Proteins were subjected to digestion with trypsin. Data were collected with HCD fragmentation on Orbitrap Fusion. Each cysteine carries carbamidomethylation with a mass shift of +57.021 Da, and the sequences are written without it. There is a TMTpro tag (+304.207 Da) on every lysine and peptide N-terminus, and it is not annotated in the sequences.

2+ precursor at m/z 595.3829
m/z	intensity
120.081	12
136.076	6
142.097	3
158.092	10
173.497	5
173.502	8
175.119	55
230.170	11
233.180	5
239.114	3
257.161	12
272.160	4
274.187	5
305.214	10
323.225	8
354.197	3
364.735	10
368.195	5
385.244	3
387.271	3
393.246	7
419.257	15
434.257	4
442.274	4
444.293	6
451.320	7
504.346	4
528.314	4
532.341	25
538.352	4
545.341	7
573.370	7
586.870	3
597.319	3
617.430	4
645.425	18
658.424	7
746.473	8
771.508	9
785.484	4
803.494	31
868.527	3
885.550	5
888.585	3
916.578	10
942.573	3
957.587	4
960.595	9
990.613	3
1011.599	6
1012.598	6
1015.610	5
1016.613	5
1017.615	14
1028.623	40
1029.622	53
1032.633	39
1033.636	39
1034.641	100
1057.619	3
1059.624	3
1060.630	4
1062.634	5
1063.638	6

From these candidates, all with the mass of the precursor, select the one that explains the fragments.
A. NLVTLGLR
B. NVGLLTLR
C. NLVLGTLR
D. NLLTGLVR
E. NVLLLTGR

Pick D, NLLTGLVR.

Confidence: almost certain, 99%
Ion assignments:
* 158.092 = y1-NH3
* 175.119 = y1
* 257.161 = y2-NH3
* 272.160 = internal LTG
* 274.187 = y2
* 305.214 = tag ion
* 385.244 = internal LLTG
* 387.271 = y3
* 419.257 = b1
* 444.293 = y4
* 504.346 = a2
* 528.314 = y5-NH3
* 532.341 = b2
* 545.341 = y5
* 586.870 = precursor-NH3++
* 617.430 = a3
* 645.425 = b3
* 658.424 = y6
* 746.473 = b4
* 771.508 = y7
* 785.484 = b5-H2O
* 803.494 = b5
* 888.585 = a6
* 916.578 = b6